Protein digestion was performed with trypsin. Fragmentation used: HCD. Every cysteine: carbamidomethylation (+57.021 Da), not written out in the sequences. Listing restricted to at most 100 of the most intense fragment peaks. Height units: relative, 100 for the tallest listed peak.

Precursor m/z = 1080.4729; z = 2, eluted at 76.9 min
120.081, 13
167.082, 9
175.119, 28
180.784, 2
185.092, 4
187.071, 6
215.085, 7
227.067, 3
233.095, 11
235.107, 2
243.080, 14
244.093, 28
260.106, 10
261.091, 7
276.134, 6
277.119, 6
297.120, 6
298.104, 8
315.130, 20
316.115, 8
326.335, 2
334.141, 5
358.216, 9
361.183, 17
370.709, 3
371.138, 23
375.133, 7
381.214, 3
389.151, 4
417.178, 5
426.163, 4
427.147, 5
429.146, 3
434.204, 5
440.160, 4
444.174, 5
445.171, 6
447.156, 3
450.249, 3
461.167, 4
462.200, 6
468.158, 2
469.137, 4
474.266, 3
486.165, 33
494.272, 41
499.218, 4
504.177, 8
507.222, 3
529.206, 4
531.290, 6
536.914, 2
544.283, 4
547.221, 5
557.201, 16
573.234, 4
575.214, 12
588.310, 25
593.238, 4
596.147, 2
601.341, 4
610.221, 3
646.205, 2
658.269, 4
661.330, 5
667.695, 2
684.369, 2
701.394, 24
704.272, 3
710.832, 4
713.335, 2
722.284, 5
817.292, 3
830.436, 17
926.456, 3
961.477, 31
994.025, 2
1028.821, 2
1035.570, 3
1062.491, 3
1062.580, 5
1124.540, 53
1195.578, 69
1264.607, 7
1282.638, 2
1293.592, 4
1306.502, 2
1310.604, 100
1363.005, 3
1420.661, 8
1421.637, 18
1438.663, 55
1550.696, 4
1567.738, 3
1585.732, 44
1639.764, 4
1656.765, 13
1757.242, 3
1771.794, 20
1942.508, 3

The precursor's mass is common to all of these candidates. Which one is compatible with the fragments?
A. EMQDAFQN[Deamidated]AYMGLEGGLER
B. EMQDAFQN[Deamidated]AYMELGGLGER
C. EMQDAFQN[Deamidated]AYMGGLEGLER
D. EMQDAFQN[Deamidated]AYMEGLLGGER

Choice B (EMQDAFQN[Deamidated]AYMELGGLGER). Matches among the b and y ions: 17 for A, 20 for B, 16 for C and 18 for D.

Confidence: firm
Peaks accounted for: y1 (175.119); y3 (361.183); y4 (474.266); y5 (531.290); y6 (588.310); y7 (701.394); y8 (830.436); y9 (961.477); y10 (1124.540); y11 (1195.578); y12 (1310.604); y13 (1438.663); y14 (1585.732); y15 (1656.765); y16 (1771.794); b2 (261.091); b3 (389.151); b4 (504.177); b5 (575.214); b6 (722.284); y7-NH3 (684.369); y13-H2O (1420.661); y13-NH3 (1421.637); y13-H2O²⁺ (710.832); b2-H2O (243.080); b3-H2O (371.138); b4-H2O (486.165); b5-H2O (557.201); b6-H2O (704.272); a2 (233.095); a5 (547.221); int DA (187.071); int AY (235.107); int QD (244.093); int MQ (260.106); int FQ (276.134); int QDA (315.130); int DAF (334.141); int MQD (375.133); int QDAF (462.200); imm. F (120.081)